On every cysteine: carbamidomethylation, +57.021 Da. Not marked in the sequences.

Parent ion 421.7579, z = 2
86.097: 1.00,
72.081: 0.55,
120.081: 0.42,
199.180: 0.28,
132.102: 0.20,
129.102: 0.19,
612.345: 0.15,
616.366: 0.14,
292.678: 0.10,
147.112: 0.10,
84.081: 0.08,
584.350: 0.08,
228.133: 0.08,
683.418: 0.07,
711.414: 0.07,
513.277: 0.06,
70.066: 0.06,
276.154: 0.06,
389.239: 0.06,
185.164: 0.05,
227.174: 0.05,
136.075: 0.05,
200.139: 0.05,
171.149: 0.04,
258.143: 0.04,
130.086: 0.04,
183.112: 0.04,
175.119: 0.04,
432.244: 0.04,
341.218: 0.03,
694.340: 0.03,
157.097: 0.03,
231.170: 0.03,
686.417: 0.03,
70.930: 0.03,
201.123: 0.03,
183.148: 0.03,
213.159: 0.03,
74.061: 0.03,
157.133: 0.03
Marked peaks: 132.102 = y1 +L, 231.170 = y2 +V, 686.417 = y6, 157.097 = b2 +GV, 228.133 = b3 +A, 513.277 = b5 +RE, 612.345 = b6 +V, 711.414 = b7 +V, 213.159 = y2-H2O, 129.102 = a2, 200.139 = a3, 584.350 = a6, 683.418 = a7, 72.081 = imm(V), 86.097 = imm(L/I)
Top hit: GVAREVVL (high, 95%)
Elemental formula: C37H67N11O11; Precursor error: -1.1 ppm; Backbone bonds with an ion: 5 of 7; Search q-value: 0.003; Termini: one end was not made by the enzyme; Residues the ladder does not order: G1-V2, R4-E5

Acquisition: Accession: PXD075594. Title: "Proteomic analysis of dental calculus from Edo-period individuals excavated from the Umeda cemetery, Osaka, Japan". The sample: organism: Homo sapiens; material: dental calculus (archaeological). Enzyme used for proteolysis: trypsin. Fragmentation was carried out by HCD, with Q Exactive Plus as the instrument.